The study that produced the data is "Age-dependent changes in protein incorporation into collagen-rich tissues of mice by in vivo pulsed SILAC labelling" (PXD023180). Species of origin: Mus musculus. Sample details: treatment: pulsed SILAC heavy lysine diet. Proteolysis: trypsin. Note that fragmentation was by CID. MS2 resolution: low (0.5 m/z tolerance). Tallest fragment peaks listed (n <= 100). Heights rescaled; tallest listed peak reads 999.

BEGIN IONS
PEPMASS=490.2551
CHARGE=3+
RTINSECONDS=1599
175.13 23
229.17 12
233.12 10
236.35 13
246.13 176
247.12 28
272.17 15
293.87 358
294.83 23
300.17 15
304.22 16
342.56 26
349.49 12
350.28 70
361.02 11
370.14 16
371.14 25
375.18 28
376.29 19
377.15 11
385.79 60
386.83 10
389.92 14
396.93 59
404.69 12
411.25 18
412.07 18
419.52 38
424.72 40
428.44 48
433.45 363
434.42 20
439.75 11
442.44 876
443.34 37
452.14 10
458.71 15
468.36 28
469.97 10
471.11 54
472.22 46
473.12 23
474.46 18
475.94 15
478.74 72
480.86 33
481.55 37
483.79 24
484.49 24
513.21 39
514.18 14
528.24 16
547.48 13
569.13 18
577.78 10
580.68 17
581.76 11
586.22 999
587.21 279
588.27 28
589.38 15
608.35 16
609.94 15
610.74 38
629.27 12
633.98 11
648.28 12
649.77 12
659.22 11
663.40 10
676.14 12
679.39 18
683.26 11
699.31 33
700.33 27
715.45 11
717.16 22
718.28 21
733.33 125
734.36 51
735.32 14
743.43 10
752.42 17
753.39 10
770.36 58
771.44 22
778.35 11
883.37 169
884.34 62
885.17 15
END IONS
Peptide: GLRGEP(+15.99)GSLPNAER
Match confidence: 75%
Observed mass: 1467.743 Da
Fragment assignments: y1 (175.13), y3 (375.18), y5 (586.22), y5++ (293.87), y6 (699.31), y9++ (478.74), b5 (513.21), b8 (770.36), b9 (883.37), b9++ (442.44), y12+++ or b9-H2O++ (433.45), b5 M+1 (514.18), y5 M+1 (587.21), b8 M+1 (771.44), b9 M+1 (884.34)